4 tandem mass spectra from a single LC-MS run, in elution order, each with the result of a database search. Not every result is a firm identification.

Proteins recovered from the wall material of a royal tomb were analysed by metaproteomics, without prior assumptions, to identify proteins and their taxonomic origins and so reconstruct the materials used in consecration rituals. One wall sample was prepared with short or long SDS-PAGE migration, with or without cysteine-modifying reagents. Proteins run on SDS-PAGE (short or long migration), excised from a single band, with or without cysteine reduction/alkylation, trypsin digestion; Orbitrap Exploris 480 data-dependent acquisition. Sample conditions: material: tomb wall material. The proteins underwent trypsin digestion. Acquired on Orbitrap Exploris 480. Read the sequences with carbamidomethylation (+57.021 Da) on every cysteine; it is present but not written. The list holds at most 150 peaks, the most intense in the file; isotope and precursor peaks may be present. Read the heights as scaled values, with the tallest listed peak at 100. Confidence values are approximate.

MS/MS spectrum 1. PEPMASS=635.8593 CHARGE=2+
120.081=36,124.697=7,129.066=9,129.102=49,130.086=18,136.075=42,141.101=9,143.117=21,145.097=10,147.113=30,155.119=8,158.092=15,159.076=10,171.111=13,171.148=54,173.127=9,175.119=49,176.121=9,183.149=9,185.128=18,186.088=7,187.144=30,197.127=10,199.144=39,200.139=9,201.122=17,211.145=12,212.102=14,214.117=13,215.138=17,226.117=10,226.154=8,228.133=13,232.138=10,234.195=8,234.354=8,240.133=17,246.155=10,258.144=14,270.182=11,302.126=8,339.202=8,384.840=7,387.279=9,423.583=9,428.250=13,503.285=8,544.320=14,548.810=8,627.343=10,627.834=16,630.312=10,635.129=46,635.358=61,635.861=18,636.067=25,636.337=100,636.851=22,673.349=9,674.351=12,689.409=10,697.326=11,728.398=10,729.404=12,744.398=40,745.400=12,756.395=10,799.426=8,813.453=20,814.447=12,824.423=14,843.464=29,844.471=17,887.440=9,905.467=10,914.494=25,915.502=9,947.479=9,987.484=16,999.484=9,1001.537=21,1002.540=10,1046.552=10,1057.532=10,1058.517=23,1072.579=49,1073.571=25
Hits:
1) VVASAVAE[Methyl]GVQAR (30%)
2) something unlisted (70%)
Ions assigned:
158.09 → y1-NH3
171.15 → a2
175.12 → y1
176.12 → y1 M+1
199.14 → b2
240.13 → internal VAS-H2O
246.16 → y2
258.14 → internal VAS
270.18 → b3
339.20 → b4-H2O
428.25 → b5
627.34 → parent-NH3^2
635.86 → parent^2
744.40 → y7
745.40 → y7 M+1
843.46 → y8
844.47 → y8 M+1
914.49 → y9
915.50 → y9 M+1
1001.54 → y10
1002.54 → y10 M+1
1072.58 → y11

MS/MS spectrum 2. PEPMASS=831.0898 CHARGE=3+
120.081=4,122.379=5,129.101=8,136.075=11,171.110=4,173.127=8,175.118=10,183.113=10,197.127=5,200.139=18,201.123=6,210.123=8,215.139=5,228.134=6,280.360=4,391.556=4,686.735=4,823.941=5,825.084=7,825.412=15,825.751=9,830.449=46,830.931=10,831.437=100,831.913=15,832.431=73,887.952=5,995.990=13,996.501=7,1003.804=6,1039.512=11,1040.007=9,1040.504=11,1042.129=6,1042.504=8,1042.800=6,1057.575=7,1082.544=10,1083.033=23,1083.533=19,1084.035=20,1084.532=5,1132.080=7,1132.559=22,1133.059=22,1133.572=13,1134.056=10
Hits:
1) QVVSSSEQLQSCQ[Deamidated]TEIIELRR (45%)
2) QVVSSSEQLQ[Deamidated]SCQTEIIELRR (30%)
3) QVVSSSEQ[Deamidated]LQSCQTEIIELRR (5%)
4) something unlisted (20%)
The doubt is over which residue is modified.
Ions assigned, assuming the first:
175.12 → y1
200.14 → a2
210.12 → b2-H2O
228.13 → b2
823.94 → y13^2
825.08 → parent-H2O^3
825.41 → parent-NH3^3
825.75 → parent-NH3^3 M+1
887.95 → y14^2
995.99 → y16^2
1039.51 → y17^2
1040.01 → y17^2 M+1
1040.50 → y17^2 M+2
1083.03 → y18^2
1083.53 → y18^2 M+1
1084.04 → y18^2 M+2
1084.53 → y18^2 M+3
1132.56 → y19^2
1133.06 → y19^2 M+1

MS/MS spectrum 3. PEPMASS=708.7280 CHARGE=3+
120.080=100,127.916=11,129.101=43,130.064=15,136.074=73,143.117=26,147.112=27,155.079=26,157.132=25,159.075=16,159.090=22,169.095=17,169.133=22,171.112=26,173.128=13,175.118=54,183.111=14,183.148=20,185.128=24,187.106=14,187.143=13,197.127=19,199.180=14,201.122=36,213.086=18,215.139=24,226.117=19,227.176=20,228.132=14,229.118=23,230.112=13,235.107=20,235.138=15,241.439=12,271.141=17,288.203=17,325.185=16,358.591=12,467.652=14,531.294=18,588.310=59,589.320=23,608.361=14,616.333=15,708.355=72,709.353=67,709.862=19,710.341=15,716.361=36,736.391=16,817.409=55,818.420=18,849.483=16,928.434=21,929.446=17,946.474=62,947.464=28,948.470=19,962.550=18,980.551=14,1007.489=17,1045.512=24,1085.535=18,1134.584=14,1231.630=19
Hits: no reliable match

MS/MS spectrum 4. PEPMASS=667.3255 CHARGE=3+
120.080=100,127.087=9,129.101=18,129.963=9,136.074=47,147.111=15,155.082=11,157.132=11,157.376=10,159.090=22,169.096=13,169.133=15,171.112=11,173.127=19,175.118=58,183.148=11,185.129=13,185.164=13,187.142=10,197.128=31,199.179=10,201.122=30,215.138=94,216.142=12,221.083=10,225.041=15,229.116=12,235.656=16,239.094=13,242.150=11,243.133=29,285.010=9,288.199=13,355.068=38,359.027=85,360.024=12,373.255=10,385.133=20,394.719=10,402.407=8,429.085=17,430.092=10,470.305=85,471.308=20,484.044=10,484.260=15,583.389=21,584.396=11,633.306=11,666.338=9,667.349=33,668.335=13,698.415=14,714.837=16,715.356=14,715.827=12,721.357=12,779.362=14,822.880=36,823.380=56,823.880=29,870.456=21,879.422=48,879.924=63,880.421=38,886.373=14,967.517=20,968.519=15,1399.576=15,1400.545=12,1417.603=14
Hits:
1) ELLSEYEFPGDDIPVVR, carrying a sodium ion in place of a proton (+21.982 Da) at an undetermined site (90%)
Ions assigned:
120.08 → imm. F
127.09 → internal PG-CO
136.07 → imm. Y
155.08 → internal PG
169.13 → internal PV-CO
173.13 → internal LS-CO
175.12 → y1
197.13 → internal PV
201.12 → internal LS
215.14 → a2
216.14 → a2 M+1
229.12 → internal DI
235.66 → y4^2
243.13 → b2
373.26 → y3
385.13 → internal PGDD
470.31 → y4
471.31 → y4 M+1
484.26 → y9^2
583.39 → y5
584.40 → y5 M+1
633.31 → y11^2
698.42 → y6
714.84 → y12^2
779.36 → y13^2
822.88 → y14^2
823.38 → y14^2 M+1
823.88 → y14^2 M+2
870.46 → y8
879.42 → y15^2
879.92 → y15^2 M+1
880.42 → y15^2 M+2
886.37 → b7
967.52 → y9
968.52 → y9 M+1
1399.58 → b12-H2O